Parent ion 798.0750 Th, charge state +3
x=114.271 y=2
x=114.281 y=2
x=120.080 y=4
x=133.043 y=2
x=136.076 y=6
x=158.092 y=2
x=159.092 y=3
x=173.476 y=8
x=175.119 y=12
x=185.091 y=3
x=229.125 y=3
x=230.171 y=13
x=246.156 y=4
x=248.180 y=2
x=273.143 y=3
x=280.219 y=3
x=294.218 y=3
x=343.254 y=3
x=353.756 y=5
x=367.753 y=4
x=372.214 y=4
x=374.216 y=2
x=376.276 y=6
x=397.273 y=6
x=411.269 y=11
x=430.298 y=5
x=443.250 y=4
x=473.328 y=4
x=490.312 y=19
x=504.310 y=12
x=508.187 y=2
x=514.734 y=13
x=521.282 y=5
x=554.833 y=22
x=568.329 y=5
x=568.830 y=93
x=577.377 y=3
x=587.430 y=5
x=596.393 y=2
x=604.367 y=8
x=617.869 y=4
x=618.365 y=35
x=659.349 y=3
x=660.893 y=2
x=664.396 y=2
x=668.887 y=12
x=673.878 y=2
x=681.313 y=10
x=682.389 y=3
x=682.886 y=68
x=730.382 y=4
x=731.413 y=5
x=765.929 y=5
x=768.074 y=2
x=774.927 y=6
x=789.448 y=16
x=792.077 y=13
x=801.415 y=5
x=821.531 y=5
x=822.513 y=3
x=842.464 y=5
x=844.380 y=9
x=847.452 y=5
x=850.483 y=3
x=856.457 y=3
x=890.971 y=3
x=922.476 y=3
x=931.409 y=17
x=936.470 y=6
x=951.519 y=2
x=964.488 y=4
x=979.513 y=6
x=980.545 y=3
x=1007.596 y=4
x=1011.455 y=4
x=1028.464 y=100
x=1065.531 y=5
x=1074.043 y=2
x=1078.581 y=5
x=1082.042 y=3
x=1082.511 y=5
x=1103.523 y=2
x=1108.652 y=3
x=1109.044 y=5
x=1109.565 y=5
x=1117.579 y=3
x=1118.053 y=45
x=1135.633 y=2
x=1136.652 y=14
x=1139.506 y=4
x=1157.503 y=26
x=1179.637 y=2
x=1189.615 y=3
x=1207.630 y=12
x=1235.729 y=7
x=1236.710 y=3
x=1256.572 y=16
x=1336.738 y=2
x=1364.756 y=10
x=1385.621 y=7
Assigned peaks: 120.080 [imm F], 133.043 [imm C(cam)], 136.076 [imm Y], 158.092 [y1-NH3], 159.092 [imm W], 175.119 [y1], 185.091 [int(PS)], 229.125 [y2-NH3], 230.171 [whole tag], 246.156 [y2], 294.218 [b1^2], 367.753 [b2^2], 374.216 [y3], 411.269 [b3^2], 504.310 [b4^2], 508.187 [int(PSYC(+57.02))], 514.734 [y8^2], 521.282 [y4], 568.830 [b5^2], 587.430 [b1], 618.365 [b6^2], 673.878 [b7-H2O^2], 681.313 [y5], 682.886 [b7^2], 731.413 [b8^2], 765.929 [b9-H2O^2], 774.927 [b9^2], 792.077 [precursor-H2O^3], 821.531 [b3], 844.380 [y6], 847.452 [b10-H2O^2], 856.457 [b10^2], 931.409 [y7], 936.470 [b11^2], 1007.596 [b4], 1028.464 [y8], 1065.531 [b13-NH3^2], 1074.043 [b13^2], 1108.652 [a5], 1109.565 [b14^2], 1136.652 [b5], 1139.506 [y9-H2O], 1157.503 [y9], 1235.729 [b6], 1256.572 [y10], 1364.756 [b7], 1385.621 [y11]
Best hit: (+229.16)-K(+229.16)FSWEVEPSYC(+57.02)FQAR
Assignment confidence: 0.99
Runners-up: nothing close
Modified residues: a TMT 6/10/11-plex tag on the N-terminus, a TMT 6/10/11-plex tag on K1 and carbamidomethylation on C11
Formula: C105[13C]8H164N24[15N]2O29S
Mass error: -2.3 ppm
Measured neutral mass: 2391.203 Da
Order not fixed by the main ion series: none

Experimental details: The sample was taken from Chlamydomonas reinhardtii. Recorded for this sample: material: extracellular vesicles from culture medium. Proteins were subjected to digestion with trypsin. Data were collected with HCD fragmentation on Orbitrap Fusion.